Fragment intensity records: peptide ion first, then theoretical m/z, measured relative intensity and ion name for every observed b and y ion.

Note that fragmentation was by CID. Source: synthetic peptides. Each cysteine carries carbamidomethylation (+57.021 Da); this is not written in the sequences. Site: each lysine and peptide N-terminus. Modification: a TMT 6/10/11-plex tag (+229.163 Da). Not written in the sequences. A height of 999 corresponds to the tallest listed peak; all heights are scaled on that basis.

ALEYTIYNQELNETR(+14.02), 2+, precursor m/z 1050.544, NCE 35
> 301.207 | 90 [b1]
> 414.291 | 220 [b2]
> 419.225 | 30 [y3]
> 452.230 | 10 [y7++]
> 533.268 | 60 [y4]
> 543.334 | 679 [b3]
> 646.352 | 230 [y5]
> 647.325 | 40 [y10++]
> 706.397 | 400 [b4]
> 775.394 | 140 [y6]
> 779.381 | 70 [y12++]
> 807.445 | 629 [b5]
> 903.453 | 230 [y7]
> 920.529 | 569 [b6]
> 1017.496 | 539 [y8]
> 1083.592 | 390 [b7]
> 1180.559 | 999 [y9]
> 1197.635 | 230 [b8]
> 1293.643 | 440 [y10]
> 1325.694 | 160 [b9]
> 1394.691 | 619 [y11]
> 1454.736 | 290 [b10]
> 1557.754 | 649 [y12]
> 1567.821 | 160 [b11]
> 1681.864 | 60 [b12]
> 1686.797 | 280 [y13]
> 1799.881 | 200 [y14]
> 1810.906 | 160 [b13]
> 1911.954 | 60 [b14]

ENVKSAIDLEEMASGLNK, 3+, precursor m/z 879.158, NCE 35
> 359.213 | 30 [b1]
> 376.276 | 100 [y1]
> 465.295 | 30 [b4++]
> 473.256 | 50 [b2]
> 490.319 | 130 [y2]
> 508.811 | 40 [b5++]
> 544.329 | 130 [b6++]
> 572.324 | 20 [b3]
> 600.871 | 90 [b7++]
> 603.403 | 90 [y3]
> 604.313 | 30 [y9++]
> 658.385 | 999 [b8++]
> 660.424 | 270 [y4]
> 714.927 | 130 [b9++]
> 747.456 | 390 [y5]
> 779.448 | 450 [b10++]
> 818.493 | 280 [y6]
> 843.969 | 779 [b11++]
> 853.945 | 20 [y14++]
> 909.490 | 480 [b12++]
> 929.582 | 20 [b4]
> 945.008 | 539 [b13++]
> 949.534 | 160 [y7]
> 988.524 | 280 [b14++]
> 1016.614 | 90 [b5]
> 1032.574 | 10 [y15++]
> 1073.577 | 200 [b16++]
> 1078.576 | 110 [y8]
> 1082.108 | 20 [y16++]
> 1087.651 | 30 [b6]
> 1130.598 | 140 [b17++]
> 1139.130 | 30 [y17++]
> 1200.735 | 30 [b7]
> 1207.619 | 70 [y9]
> 1315.762 | 30 [b8]
> 1320.703 | 150 [y10]
> 1428.846 | 10 [b9]
> 1435.730 | 30 [y11]
> 1548.814 | 10 [y12]
> 1557.889 | 10 [b10]

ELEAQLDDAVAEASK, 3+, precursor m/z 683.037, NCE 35
> 359.213 | 35 [b1]
> 376.276 | 999 [y1]
> 417.250 | 23 [y6++]
> 463.308 | 592 [y2]
> 472.297 | 23 [b2]
> 510.282 | 12 [y8++]
> 534.345 | 267 [y3]
> 567.796 | 35 [y9++]
> 601.339 | 58 [b3]
> 624.338 | 12 [y10++]
> 663.387 | 279 [y4]
> 672.377 | 93 [b4]
> 723.885 | 46 [y12++]
> 734.425 | 221 [y5]
> 788.407 | 58 [y13++]
> 800.435 | 93 [b5]
> 833.493 | 116 [y6]
> 904.530 | 23 [y7]
> 913.519 | 46 [b6]
> 1028.546 | 23 [b7]
> 1134.584 | 12 [y9]
> 1143.573 | 23 [b8]
> 1214.610 | 93 [b9]
> 1313.679 | 105 [b10]
> 1384.716 | 12 [b11]